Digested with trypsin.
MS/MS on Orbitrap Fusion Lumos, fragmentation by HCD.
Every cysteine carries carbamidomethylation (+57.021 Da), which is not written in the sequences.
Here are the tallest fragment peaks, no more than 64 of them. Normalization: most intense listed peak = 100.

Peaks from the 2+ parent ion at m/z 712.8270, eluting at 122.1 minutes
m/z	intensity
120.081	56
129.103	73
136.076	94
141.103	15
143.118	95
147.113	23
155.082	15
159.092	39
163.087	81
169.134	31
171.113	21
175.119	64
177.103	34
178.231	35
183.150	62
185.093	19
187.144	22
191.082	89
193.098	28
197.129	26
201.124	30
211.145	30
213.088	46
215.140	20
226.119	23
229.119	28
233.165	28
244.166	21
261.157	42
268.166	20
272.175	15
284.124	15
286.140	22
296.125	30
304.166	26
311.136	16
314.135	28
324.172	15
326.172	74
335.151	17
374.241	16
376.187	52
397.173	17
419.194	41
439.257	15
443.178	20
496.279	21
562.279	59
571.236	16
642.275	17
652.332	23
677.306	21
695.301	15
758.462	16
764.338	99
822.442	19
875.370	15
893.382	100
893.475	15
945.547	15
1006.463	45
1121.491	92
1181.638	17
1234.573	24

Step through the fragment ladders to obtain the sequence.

Precursor m/z 712.8270 at 2+ works out to 1423.639 Da neutral mass.

Reading the y ions from the C-terminus, with water plus a proton (19.018) as the start:
y1 175.119: +156.101 = R
y2 335.151: +160.032 = C(+57.02)
y4 562.279: +227.128 = a mass that would fit A + R, or L/I + N, or Q + V
y5 677.306: +115.027 = D
y6 764.338: +87.032 = S
y7 893.382: +129.044 = E
y8 1006.463: +113.081 = L/I
y9 1121.491: +115.028 = D
y10 1234.573: +113.082 = L/I
MH+ - last y ion: 190.07 = F with the terminal +43.01

Reading from the N-terminal end, the b series starts at a proton (1.007):
b1 191.082: +190.075 = F with the terminal +43.01
b2 304.166: +113.084 = L/I
b3 419.194: +115.028 = D

Result: (+43.01)-FLDLESD{227.128}CR, incomplete where a mass is shown. Mass does not tell L from I, so L stands for either.

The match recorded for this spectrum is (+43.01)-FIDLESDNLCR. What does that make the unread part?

227.128: NL, 227.127 by calculation
The whole peptide comes to 1423.640 Da, against 1423.639 measured.

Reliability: fairly confident, 90%
Ion assignments: immonium F 120.081, a1 163.087, y1 175.119, b1 191.082, b2 304.166, y2 335.151, b3 419.194, y4 562.279, y5 677.306, y6 764.338, y7-H2O 875.370, y7 893.382, y8 1006.463, y9 1121.491, y10 1234.573